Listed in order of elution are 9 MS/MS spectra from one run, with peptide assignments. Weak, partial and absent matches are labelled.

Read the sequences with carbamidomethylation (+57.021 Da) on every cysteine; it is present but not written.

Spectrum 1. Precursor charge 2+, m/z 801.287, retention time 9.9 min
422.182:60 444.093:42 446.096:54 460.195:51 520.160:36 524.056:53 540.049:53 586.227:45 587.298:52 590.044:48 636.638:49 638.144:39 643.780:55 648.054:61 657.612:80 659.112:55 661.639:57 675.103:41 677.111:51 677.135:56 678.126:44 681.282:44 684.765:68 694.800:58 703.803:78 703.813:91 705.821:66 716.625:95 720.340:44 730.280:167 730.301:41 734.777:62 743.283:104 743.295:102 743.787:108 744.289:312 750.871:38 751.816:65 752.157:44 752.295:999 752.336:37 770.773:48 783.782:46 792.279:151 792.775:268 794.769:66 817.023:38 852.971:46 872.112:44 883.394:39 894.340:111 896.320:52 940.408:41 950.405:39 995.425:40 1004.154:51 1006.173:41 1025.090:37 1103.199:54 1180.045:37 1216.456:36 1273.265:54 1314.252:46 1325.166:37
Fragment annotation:
- y8, 894.340
- b4, 520.160
- b8, 896.320
- y9-98, 883.394
- b4-98, 422.182
- p-98^2, 752.295
- p-18^2, 792.279
- p-17^2, 792.775
Top candidate: HNS[Phospho]TTSSTSS[Phospho]GGYR [very low, 15%] or HNST[Phospho]TSSTSS[Phospho]GGYR [very low, 15%] or HNS[Phospho]TTSSTS[Phospho]SGGYR [very low, 10%] or HNST[Phospho]TSSTS[Phospho]SGGYR [very low, 10%] or another sequence or form [low, 50%]

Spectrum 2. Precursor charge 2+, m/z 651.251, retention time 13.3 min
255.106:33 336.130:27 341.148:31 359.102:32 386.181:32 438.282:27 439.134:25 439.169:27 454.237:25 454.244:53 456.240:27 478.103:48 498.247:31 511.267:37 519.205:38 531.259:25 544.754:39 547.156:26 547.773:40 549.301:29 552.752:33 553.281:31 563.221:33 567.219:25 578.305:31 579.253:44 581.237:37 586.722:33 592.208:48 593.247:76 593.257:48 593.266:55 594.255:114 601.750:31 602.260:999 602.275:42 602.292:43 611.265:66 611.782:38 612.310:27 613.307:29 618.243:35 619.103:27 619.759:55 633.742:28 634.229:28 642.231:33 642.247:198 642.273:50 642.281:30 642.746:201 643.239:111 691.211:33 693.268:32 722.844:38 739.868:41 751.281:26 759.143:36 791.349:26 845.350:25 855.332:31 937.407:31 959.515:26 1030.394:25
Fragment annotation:
- y4, 592.208
- y5 +T, 693.268
- b3 +RDS[Phospho], 439.134
- y7-18, 845.350
- b2-17, 255.106
- b4-98, 454.244
- b5-98, 511.267
- b6-98, 612.310
- b7-98, 855.332
- p-98^2, 602.260
- p-18^2, 642.247
- p-17^2, 642.746
Top candidate: RDS[Phospho]LGTY[Phospho]SSR [fairly high, 90%]
Theoretical neutral mass: 1300.4850 Da; Matched intensity: 46%; Protein's organism: Homo sapiens

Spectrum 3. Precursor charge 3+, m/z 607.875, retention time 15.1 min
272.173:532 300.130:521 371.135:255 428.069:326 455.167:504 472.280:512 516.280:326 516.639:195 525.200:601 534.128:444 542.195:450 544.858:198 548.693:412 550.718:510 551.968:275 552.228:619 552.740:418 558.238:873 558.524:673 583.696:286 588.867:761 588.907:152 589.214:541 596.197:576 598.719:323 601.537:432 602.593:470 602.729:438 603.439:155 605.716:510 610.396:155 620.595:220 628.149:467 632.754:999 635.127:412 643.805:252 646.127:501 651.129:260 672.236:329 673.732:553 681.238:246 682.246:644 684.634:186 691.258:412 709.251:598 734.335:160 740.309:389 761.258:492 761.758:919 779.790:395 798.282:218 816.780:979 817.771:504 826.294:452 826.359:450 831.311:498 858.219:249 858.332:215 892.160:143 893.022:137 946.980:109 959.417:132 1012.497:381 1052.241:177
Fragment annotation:
- y2 +PR, 272.173
- y6, 734.335
- y10^2, 681.238
- y11^2 +C, 761.258
- y13^3 +DQ, 588.867
- b9^2, 628.149
- y9-98^2, 552.228
- y10-18^2, 672.236
- y12-17^2, 816.780
Top candidate: GDQCCY[Phospho]SHS[Phospho]PPTPR [very low, 30%] or GDQCCY[Phospho]SHSPPT[Phospho]PR [very low, 30%] or GDQCCYS[Phospho]HSPPT[Phospho]PR [very low, 10%] or GDQCCYSHS[Phospho]PPT[Phospho]PR [very low, 10%] or another sequence or form [very low, 20%]

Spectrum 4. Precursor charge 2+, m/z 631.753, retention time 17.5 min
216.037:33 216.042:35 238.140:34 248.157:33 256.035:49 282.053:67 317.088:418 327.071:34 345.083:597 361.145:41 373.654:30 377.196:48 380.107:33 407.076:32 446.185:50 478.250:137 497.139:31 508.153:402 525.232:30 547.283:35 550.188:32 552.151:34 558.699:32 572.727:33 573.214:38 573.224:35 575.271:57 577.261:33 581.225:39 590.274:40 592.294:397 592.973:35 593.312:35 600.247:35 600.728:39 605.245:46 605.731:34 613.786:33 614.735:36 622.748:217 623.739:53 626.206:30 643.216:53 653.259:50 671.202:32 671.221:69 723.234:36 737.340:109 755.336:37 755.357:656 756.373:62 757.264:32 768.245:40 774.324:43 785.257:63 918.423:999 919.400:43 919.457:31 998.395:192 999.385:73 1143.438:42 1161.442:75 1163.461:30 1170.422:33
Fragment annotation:
- y2 +TK, 248.157
- y3 +E, 377.196
- y4 +T, 478.250
- y5 +N, 592.294
- y6 +Y, 755.357
- y7 +Y, 918.423
- y8 +Y[Phospho], 1161.442
- y8^2, 581.225
- b2 +TY[Phospho], 345.083
- b3 +Y, 508.153
- b4 +Y, 671.202
- b5 +N, 785.257
- y5-17, 575.271
- y6-18, 737.340
- y8-18, 1143.438
- b2-18, 327.071
- a2, 317.088
- a4, 643.216
- p-18^2, 622.748
- int. NTET, 446.185
- immonium Y(ph), 216.042
Top candidate: TY[Phospho]YYNTETK [high, 99%]
Theoretical neutral mass: 1261.4904 Da; Matched intensity: 71%; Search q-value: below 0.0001; Protein's organism: Homo sapiens

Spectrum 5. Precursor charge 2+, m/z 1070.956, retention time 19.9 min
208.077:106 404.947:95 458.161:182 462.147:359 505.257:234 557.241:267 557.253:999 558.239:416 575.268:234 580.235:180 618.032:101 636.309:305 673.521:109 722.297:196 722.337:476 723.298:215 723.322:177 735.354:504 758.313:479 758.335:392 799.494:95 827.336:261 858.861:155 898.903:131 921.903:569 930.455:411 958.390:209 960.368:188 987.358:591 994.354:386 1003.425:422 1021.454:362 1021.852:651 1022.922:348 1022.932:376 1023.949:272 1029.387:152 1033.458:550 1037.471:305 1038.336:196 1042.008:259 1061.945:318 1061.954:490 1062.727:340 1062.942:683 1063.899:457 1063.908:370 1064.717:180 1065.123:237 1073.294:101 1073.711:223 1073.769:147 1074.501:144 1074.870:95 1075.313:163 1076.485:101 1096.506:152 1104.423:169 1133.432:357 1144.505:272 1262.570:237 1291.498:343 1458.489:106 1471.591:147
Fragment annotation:
- y5, 505.257
- y7 +TE, 735.354
- y10 +SSQ, 1037.471
- y18^2, 898.903
- b3 +TY[Phospho]L, 458.161
- b4 +V, 557.241
- b6 +NS, 758.313
- b8 +SD, 960.368
- b10 +SG, 1104.423
- y11-18, 1076.485
- b7-18, 827.336
- b9-18, 1029.387
- p-18^2, 1061.945
Top candidate: TY[Phospho]LVNSSDSGSSQTESPSSK [fairly high, 90%]
Theoretical neutral mass: 2139.8845 Da; Matched intensity: 18%; Protein's organism: Homo sapiens

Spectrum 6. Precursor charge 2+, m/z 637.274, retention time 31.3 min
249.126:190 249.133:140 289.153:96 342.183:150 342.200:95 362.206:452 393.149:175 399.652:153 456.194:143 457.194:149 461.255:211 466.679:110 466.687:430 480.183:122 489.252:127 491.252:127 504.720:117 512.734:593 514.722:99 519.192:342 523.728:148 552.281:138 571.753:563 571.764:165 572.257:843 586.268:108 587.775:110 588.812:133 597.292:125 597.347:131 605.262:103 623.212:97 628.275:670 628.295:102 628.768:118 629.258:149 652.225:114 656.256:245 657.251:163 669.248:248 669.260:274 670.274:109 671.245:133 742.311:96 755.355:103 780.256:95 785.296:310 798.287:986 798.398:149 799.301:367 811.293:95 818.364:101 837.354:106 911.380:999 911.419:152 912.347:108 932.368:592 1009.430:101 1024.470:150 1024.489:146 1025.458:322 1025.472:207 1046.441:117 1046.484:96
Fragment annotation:
- y3 +Y[Phospho]TR, 519.192
- y4 +H, 656.256
- y5 +E, 785.296
- y5^2, 393.149
- y6 +F, 932.368
- y6^2, 466.687
- y8^2 +PL, 571.753
- b3 +MPL, 342.183
- b4 +F, 489.252
- b6 +EH, 755.355
- y7-17^2, 514.722
- a4, 461.255
- p-18^2, 628.275
- p-17^2, 628.768
Top candidate: MPLFEHY[Phospho]TR [high, 99%]
Theoretical neutral mass: 1272.5362 Da; Matched intensity: 29%; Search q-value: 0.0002; Protein's organism: Homo sapiens

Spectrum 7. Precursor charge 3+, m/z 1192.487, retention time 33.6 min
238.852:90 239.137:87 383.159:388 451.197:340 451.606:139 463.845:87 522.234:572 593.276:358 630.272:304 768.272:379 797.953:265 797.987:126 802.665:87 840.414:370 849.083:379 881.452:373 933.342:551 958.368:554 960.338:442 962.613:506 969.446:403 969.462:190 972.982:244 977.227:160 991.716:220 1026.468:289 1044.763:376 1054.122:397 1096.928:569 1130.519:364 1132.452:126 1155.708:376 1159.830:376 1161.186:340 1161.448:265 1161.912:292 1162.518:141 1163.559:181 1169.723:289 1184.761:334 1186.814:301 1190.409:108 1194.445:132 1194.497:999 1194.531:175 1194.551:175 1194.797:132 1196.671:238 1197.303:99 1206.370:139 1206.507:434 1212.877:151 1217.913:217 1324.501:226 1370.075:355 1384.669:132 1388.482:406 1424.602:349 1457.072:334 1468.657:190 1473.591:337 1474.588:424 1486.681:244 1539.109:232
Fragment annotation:
- y4, 451.197
- y5 +A, 522.234
- y6 +A, 593.276
- y26^2, 1473.591
- b6, 630.272
- b8 +PL, 840.414
- b9 +E, 969.446
- b10 +G, 1026.468
- y26-98^2, 1424.602
- b14-17, 1468.657
- p-98^3, 1159.830
- p-17^3, 1186.814
Top candidate: AATEQEPLEGTEQTLDAEEEQEES[Phospho]EEAACGSK [low, 60%] or another sequence or form [low, 40%]

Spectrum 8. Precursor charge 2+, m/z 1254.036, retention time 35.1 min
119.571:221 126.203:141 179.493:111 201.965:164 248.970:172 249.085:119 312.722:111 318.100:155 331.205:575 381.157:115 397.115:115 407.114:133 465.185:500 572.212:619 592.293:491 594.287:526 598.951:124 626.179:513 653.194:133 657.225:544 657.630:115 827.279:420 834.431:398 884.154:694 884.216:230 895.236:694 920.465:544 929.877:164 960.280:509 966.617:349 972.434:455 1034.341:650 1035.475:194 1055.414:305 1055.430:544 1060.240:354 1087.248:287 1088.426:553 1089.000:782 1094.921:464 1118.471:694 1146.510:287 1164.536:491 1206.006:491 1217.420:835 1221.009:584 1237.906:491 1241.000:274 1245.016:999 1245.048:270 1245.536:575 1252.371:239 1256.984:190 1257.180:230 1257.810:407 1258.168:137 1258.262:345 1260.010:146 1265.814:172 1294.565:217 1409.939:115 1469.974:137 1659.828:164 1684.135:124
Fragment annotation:
- y3 +VGR, 331.205
- y5 +CT, 592.293
- y8 +SQI, 920.465
- y9 +D, 1035.475
- y10 +E, 1164.536
- y10-18, 1146.510
- p-18^2, 1245.016
- p-17^2, 1245.536
Top candidate: VLGENY[Phospho]TLEDEEDSQICTVGR [medium, 80%] or VLGENYT[Phospho]LEDEEDSQICTVGR [very low, 10%]
Protein's organism: Homo sapiens

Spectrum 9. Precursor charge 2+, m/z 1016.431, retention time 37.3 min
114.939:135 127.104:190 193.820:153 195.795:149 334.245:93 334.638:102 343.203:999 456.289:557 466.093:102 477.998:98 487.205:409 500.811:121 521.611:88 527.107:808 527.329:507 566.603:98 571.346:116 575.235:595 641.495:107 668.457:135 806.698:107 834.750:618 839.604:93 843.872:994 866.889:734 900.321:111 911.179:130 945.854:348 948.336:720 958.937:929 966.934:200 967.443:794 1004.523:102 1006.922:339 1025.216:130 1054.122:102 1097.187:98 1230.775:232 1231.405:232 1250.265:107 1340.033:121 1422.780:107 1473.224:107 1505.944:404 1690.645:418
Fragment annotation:
- y3 +PAR, 343.203
- y4 +L, 456.289
- y5 +A, 527.329
- p-98^2, 967.443
- int. EEEV, 487.205
Top candidate: S[Phospho]EEEVESDDEYLALPAR [low, 45%] or SEEEVESDDEY[Phospho]LALPAR [very low, 10%] or another sequence or form [low, 45%]

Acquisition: The analysed material came from Homo sapiens. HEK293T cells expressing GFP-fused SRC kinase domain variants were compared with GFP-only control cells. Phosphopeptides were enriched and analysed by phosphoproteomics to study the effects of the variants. Sample details: strain: HEK293T; material: cell lysate; extract: TiO2 phosphopeptide enrichment. Protease for the digest: trypsin.